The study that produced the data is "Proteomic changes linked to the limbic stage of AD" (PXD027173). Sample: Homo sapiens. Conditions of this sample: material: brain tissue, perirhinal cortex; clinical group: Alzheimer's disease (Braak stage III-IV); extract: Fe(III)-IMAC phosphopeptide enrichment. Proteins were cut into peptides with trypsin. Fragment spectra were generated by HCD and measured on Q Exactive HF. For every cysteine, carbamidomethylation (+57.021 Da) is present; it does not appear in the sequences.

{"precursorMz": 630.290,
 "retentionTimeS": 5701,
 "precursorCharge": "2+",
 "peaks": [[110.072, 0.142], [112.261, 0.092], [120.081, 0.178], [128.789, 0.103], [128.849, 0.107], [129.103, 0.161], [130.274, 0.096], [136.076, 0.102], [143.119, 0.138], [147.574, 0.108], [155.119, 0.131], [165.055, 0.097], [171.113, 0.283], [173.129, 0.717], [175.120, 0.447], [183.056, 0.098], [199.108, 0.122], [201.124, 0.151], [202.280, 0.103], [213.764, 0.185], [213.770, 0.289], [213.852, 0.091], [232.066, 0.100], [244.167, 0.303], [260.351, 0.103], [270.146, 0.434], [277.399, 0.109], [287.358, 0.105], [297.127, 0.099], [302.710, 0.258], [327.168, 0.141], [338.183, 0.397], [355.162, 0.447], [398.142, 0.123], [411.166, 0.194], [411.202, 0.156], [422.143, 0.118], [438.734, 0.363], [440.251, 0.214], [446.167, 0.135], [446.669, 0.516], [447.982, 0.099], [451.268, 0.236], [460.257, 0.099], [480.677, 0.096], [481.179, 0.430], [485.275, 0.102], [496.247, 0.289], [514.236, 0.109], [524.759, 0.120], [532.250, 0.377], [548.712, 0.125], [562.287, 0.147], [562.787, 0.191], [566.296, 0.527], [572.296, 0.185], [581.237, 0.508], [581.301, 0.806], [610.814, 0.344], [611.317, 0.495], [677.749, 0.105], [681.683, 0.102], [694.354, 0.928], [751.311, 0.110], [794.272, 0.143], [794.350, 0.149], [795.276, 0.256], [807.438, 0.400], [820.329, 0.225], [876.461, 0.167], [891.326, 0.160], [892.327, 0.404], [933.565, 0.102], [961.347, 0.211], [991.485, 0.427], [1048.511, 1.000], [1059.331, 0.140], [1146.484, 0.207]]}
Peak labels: [(175.120, "y1 +R"), (338.183, "y2 +Y"), (451.268, "y3 +L"), (566.296, "y4 +D"), (694.354, "y5 +Q"), (807.438, "y6 +L"), (1146.484, "y9 +GDS(+79.97)"), (171.113, "b2 +LG"), (876.461, "y7-H3PO4"), (438.734, "y7-H3PO4^2+"), (991.485, "y8-H3PO4"), (496.247, "y8-H3PO4^2+"), (1048.511, "y9-H3PO4"), (524.759, "y9-H3PO4^2+"), (355.162, "b4-H3PO4"), (143.119, "a2"), (581.301, "p-H3PO4^2+"), (136.076, "Imm-Y")]
Best hit: LGDS(+79.97)LQDLYR
Certainty: 0.99
Next best: n/a
Mods: phosphorylation on S4; Formula: C51H83N14O21P; Bonds covered: 8 of 9; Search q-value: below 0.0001; Species: Homo sapiens